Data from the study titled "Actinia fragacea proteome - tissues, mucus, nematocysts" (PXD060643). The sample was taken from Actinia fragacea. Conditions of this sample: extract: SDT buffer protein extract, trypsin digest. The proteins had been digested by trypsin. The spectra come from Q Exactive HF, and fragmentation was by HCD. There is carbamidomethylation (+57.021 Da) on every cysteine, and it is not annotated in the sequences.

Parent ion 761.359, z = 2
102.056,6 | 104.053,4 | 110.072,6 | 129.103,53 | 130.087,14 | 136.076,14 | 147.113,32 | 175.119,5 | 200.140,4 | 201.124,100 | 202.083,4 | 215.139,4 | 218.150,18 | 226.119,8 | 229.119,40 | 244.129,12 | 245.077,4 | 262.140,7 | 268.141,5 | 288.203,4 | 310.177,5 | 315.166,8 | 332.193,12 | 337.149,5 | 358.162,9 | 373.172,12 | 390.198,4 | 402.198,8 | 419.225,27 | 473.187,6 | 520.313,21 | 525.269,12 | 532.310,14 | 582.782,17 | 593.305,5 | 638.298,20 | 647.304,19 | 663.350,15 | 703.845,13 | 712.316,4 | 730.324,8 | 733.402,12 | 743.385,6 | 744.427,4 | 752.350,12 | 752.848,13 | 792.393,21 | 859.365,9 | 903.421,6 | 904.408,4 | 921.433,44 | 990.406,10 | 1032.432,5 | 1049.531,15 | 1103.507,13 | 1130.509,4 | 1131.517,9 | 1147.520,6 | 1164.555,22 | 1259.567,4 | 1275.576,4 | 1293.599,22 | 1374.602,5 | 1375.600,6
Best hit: DIEDKEEMLSNAK 0.99
Elemental formula: C62H104N16O26S | Precursor neutral mass: 1520.703 Da | Residues whose order the peaks leave open: none
Ions assigned:
* 201.124 = a2
* 129.103 = y1-H2O
* 921.433 = y8
* 229.119 = b2
* 147.113 = y1
* 419.225 = y4
* 1164.555 = y10
* 1293.599 = y11
* 792.393 = y7
* 638.298 = y11-H2O++
* 647.304 = y11++
* 218.150 = y2
* 582.782 = y10++
* 1049.531 = y9
* 663.350 = y6
* 532.310 = y5
* 130.087 = y1-NH3
* 752.848 = precursor-NH3++
* 703.845 = y12++
* 332.193 = y3
* 373.172 = int. EDK
* 244.129 = int. DK
* 752.350 = precursor-H2O++
* 525.269 = y9++
* 990.406 = b8
* 358.162 = b3
* 859.365 = b7
* 315.166 = y3-NH3
* 402.198 = y4-NH3
* 730.324 = b6
* 903.421 = y8-H2O
* 473.187 = b4
* 1375.600 = b12
* 1147.520 = y10-NH3
* 102.056 = E immonium
* 202.083 = int. SN
* 104.053 = M immonium
* 712.316 = b6-H2O
* 200.140 = y2-H2O
* 245.077 = int. ED
* 904.408 = y8-NH3